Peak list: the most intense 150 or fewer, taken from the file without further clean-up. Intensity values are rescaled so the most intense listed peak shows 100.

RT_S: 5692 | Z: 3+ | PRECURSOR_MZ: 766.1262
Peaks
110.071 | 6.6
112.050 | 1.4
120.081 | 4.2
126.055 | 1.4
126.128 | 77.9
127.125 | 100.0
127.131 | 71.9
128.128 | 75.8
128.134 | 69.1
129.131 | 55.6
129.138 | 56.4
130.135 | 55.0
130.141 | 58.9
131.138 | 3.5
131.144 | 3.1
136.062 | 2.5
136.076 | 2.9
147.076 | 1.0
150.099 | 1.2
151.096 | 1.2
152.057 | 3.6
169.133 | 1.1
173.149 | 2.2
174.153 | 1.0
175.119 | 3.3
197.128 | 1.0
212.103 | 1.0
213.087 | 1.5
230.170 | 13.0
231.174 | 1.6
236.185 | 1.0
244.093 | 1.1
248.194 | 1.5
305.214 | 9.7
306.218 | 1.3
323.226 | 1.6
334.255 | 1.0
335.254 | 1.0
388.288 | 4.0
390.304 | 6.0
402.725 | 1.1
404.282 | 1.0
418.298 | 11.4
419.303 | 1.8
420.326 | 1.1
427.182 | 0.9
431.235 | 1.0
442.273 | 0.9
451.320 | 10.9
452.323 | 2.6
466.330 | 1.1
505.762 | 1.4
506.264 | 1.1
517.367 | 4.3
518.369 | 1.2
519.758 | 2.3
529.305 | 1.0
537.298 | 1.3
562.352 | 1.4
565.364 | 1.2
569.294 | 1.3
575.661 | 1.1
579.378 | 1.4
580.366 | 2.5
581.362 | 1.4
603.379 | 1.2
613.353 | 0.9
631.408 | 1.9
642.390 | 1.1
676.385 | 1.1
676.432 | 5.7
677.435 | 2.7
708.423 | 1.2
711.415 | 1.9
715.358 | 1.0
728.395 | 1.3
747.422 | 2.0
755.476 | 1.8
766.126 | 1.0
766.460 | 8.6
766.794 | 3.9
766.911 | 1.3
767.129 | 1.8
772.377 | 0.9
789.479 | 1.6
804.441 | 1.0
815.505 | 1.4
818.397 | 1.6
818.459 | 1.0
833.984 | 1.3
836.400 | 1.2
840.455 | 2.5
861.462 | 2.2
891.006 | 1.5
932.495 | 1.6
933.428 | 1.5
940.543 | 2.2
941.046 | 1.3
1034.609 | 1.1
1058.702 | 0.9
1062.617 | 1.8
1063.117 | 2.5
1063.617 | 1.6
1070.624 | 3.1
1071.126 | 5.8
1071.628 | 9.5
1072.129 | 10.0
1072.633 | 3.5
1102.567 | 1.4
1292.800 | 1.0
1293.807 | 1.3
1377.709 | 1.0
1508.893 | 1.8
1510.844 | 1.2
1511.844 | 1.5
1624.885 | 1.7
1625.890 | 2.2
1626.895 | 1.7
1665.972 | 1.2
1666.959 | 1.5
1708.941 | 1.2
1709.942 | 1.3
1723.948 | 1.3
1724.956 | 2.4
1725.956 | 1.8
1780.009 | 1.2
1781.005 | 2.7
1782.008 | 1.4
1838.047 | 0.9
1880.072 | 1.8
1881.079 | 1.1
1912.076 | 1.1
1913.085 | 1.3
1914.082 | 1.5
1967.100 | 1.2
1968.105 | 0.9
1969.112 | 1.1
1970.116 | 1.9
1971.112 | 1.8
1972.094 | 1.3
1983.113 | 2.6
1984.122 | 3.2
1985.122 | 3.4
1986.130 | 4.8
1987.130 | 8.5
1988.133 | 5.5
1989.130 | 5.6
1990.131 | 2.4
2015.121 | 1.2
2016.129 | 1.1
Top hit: [+304.2071]-LVNGTSQSFIIRPQK[+304.2071] - confident, 99%
Modifications: a TMTpro tag on the N-terminus and a TMTpro tag on K15
Formula: C91[13C]14H176N24[15N]4O28
Mass error: +0.3 ppm
Backbone bonds with an ion: 9 of 14
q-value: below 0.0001
Precursor neutral mass: 2295.357 Da
Stretches of unproven order: G4-T5, S6-Q7, S8-F9, I10-R12
Peaks accounted for:
reporter ion	127.125
reporter ion	126.128
reporter ion	128.128
reporter ion	127.131
reporter ion	128.134
reporter ion	130.141
reporter ion	129.138
reporter ion	129.131
reporter ion	130.135
b1	418.298
y1	451.320
whole tag	305.214
a1	390.304
y3	676.432
b2	517.367
immonium F	120.081
reporter ion	131.138
reporter ion	131.144
y3 13C	677.435
y1 13C	452.323
b3	631.408
b1 13C	419.303
b5	789.479
y4-NH3	815.505
y2-NH3	562.352
y2	579.378
whole tag 13C	306.218
y8 13C	1293.807
y13	1780.009
y12	1665.972
b2 13C	518.369
prec³⁺	766.126
y8	1292.800
y6	1058.702

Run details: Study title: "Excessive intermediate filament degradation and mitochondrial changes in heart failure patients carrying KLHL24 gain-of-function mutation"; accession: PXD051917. The sample under study is from Homo sapiens. Digested with trypsin. Instrument used: Orbitrap Exploris 480. Fragmentation used: HCD.